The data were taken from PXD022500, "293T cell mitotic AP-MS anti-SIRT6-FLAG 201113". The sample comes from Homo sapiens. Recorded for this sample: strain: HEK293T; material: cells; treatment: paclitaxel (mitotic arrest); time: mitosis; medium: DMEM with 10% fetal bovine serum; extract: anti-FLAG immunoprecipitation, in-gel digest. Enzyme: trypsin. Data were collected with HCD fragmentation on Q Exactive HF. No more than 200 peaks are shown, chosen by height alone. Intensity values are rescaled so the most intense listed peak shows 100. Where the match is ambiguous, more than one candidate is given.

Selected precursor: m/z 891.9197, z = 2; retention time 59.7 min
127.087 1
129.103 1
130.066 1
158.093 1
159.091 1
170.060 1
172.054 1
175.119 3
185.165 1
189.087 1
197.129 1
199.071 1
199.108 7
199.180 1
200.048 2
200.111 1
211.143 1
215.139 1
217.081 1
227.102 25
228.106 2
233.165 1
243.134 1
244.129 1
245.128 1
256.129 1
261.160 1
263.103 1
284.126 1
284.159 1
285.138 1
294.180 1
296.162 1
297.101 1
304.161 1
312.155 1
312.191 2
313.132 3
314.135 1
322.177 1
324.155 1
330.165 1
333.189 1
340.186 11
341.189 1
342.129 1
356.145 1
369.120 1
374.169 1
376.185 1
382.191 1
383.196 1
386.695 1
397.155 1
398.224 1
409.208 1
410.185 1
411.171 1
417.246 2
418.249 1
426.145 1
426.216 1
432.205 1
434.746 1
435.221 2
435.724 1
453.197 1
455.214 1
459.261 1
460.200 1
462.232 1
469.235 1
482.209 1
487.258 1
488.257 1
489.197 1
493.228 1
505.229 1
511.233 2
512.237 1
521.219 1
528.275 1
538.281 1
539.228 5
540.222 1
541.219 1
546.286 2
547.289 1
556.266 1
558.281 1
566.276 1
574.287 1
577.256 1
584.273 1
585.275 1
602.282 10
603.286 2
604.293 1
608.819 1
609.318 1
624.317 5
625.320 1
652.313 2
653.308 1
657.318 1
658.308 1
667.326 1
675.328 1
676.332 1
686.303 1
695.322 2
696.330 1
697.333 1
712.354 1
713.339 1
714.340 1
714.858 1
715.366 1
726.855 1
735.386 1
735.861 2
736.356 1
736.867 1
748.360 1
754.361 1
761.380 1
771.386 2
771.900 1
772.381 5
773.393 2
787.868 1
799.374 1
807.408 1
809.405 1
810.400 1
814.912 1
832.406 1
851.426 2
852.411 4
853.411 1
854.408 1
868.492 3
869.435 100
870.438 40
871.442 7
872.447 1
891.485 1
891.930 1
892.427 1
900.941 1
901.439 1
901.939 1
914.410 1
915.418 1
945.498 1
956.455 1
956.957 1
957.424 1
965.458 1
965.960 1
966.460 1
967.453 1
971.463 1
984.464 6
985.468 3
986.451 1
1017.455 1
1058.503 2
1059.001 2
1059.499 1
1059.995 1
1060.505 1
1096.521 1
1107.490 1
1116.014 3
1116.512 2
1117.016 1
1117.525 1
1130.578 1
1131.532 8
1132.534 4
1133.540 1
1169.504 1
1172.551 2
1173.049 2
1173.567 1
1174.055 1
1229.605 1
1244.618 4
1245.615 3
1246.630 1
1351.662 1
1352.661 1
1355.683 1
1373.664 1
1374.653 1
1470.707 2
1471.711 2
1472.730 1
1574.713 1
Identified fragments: nothing assigned
Rank 1: unidentified
Precursor neutral mass: 1781.825 Da